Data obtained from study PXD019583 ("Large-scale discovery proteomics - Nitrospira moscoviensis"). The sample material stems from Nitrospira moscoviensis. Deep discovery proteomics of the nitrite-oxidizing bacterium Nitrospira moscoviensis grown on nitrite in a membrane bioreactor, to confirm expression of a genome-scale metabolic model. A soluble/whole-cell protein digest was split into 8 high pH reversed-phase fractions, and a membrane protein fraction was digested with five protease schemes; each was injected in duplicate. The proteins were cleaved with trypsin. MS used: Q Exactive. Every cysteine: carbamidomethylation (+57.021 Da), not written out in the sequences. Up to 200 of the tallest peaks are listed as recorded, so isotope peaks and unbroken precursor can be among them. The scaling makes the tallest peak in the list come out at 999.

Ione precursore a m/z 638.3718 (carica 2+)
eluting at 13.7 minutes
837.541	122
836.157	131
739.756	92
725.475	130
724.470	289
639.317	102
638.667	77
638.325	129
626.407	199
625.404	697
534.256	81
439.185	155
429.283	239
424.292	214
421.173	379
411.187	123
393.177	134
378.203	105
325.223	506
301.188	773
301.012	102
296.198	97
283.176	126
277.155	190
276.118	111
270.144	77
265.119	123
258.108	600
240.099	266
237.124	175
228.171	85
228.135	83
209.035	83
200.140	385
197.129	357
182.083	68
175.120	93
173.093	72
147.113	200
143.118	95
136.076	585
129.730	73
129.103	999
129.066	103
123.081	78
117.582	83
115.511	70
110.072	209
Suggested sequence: SSTYIVPVKPGK
Estimated probability: 0.99
Could also be: none in contention
Chemical formula: C59H98N14O17 | Monoisotopic mass: 1274.7234 Da | Cleavages seen: 7 of 11 | Protein: Uncharacterized protein (NITMOv2_2386, A0A0K2GCW2) | Position in protein: 55-66 | Order taken from the database: S1-T3, P7-V8, P10-G11
Fragment matches:
147.113,y1
301.188,y3
429.283,y4
625.404,y6
724.470,y7
276.118,b3
439.185,b4
129.103,y1-18
283.176,y3-18
258.108,b3-18
421.173,b4-18
534.256,b5-18
411.187,a4
197.129,VP internal
228.171,VK internal
237.124,TY-28 internal
265.119,TY internal
277.155,YI internal
296.198,VPV internal
325.223,PVK internal
378.203,TYI internal
424.292,VPVK internal
136.076,imm(Y)
626.407,y6+i
725.475,y7+i